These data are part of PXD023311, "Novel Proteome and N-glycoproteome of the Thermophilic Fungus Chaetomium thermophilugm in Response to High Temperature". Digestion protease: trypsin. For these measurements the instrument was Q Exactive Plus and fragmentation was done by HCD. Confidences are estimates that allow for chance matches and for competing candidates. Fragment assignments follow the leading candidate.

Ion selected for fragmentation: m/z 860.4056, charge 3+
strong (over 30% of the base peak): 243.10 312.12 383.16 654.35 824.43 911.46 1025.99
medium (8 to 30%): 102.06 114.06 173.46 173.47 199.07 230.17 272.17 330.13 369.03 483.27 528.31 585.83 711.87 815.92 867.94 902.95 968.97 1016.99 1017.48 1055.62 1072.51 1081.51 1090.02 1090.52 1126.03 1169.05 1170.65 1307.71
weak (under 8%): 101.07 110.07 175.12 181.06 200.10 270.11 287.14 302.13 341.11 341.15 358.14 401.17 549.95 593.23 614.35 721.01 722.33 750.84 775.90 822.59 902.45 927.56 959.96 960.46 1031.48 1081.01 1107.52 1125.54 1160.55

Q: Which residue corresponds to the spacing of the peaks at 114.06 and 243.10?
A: The separation is 129.04, consistent with glutamate (E) at residue mass 129.04.

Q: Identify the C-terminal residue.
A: Arginine, i.e. R.

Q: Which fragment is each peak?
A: 175.12 y1 +R, 272.17 y2 +P, 483.27 y4 +PN, 927.56 y6 +SK(+229.16), 1055.62 y7 +Q, 528.31 y7^2+, 1170.65 y8 +D, 585.83 y8^2+, 1307.71 y9 +H, 654.35 y9^2+, 711.87 y10^2+ +D, 775.90 y11^2+ +Q, 824.43 y12^2+ +P, 867.94 y13^2+ +S, 911.46 y14^2+ +S, 968.97 y15^2+ +D, 1025.99 y16^2+ +N, 1090.02 y17^2+ +Q, 1125.54 y18^2+ +A, 1169.05 y19^2+ +S, 114.06 b1 +(+42.01)-A, 243.10 b2 +E, 330.13 b3 +S, 401.17 b4 +A, 815.92 y12-17^2+, 902.45 y14-18^2+, 902.95 y14-17^2+, 959.96 y15-18^2+, 960.46 y15-17^2+, 1016.99 y16-18^2+, 1017.48 y16-17^2+, 1081.01 y17-18^2+, 1081.51 y17-17^2+, 1160.55 y19-17^2+, 312.12 b3-18, 383.16 b4-18, 302.13 a3, 200.10 int AQ, 287.14 int SAQ, 341.15 int PQD, 358.14 int QND, 593.23 int PQDHD, 101.07 Q immonium, 102.06 E immonium, 110.07 H immonium, 230.17 whole tag, 1090.52 y17^2+ isotope, 1126.03 y18^2+ isotope

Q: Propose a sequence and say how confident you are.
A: (+42.01)-AESAQNDSSPQDHDQSK(+229.16)PNPR - 0.99

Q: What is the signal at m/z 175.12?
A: Peak at m/z 175.12, assigned y1: the last residue (R), charge 1+.